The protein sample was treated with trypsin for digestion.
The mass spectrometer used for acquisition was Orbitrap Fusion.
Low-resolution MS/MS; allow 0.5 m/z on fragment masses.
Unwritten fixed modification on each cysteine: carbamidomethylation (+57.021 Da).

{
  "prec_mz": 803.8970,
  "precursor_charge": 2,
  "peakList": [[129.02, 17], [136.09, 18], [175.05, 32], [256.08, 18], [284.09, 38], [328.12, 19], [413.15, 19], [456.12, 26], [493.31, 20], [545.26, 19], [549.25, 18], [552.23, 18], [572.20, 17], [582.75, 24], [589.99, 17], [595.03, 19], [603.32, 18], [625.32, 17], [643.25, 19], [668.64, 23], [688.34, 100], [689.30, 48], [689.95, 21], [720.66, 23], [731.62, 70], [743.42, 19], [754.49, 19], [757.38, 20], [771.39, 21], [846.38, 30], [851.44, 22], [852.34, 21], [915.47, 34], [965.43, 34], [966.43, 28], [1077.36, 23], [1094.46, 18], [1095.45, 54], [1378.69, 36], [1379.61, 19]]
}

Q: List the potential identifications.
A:
#1 TKPWENYPLTSDR, high

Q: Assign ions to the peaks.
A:
  136.09 Y immonium
  175.05 y1
  625.32 b5-NH3
  688.34 y6
  689.30 y6 13C
  851.44 y7
  965.43 y8
  1094.46 y9

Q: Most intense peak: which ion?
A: The peak at m/z 688.34 is assigned to y6, which represents the last 6 residues (PLTSDR), charge 1+.

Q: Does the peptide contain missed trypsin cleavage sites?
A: Missed sites: 0.

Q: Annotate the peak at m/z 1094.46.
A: m/z: 1094.46 | Ion: y9 | Description: the last 9 residues (ENYPLTSDR), charge 1+

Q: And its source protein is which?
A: YcaO domain-containing protein (Tery_2355, Q112J9), residues 136 to 148.